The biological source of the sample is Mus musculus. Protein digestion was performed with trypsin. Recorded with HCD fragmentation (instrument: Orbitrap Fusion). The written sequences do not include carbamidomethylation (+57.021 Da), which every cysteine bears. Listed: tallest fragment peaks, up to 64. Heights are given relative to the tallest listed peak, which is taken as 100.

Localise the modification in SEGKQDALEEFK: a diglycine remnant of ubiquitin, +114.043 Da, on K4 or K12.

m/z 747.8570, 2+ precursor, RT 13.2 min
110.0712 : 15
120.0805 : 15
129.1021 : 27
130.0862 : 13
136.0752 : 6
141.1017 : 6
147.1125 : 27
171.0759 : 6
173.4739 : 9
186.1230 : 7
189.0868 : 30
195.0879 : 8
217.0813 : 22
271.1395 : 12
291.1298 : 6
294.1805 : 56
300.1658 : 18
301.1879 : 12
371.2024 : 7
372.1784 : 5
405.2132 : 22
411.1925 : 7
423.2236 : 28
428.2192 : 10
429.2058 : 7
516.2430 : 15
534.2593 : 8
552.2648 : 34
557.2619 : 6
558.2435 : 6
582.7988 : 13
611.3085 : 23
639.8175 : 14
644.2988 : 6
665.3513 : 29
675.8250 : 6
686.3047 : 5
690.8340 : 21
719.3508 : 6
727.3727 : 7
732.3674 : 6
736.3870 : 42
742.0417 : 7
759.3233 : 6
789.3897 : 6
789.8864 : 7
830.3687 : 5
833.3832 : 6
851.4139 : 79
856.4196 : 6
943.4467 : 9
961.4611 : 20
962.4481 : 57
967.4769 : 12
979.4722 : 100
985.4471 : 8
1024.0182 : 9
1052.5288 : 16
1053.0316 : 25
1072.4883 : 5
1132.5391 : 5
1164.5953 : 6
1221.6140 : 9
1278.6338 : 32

The modified site is K4, giving SEGK[GG]QDALEEFK. With the modification on K4 there is a fit to y2 at 294.1805, y7 at 851.4139 and y8 at 979.4722; with it on K12 there is not.

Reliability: 99%
Ions assigned: 979.4722 y8, 851.4139 y7, 962.4481 y8-NH3, 294.1805 y2, 736.3870 y6, 552.2648 y4, 1278.6338 y10, 189.0868 a2, 665.3513 y5, 423.2236 y3, 129.1021 y1-H2O, 147.1125 y1, 611.3085 y9++, 217.0813 b2, 405.2132 y3-H2O, 961.4611 y8-H2O, 300.1658 int GK[GG], 120.0805 Imm-F, 516.2430 b4, 639.8175 y10++, 130.0862 y1-NH3, 1221.6140 y9, 943.4467 b8, 534.2593 y4-H2O, 429.2058 int EGK[GG], 371.2024 int K[GG]Q, 759.3233 b6, 644.2988 b5, 1072.4883 b9, 372.1784 int LEE, 830.3687 b7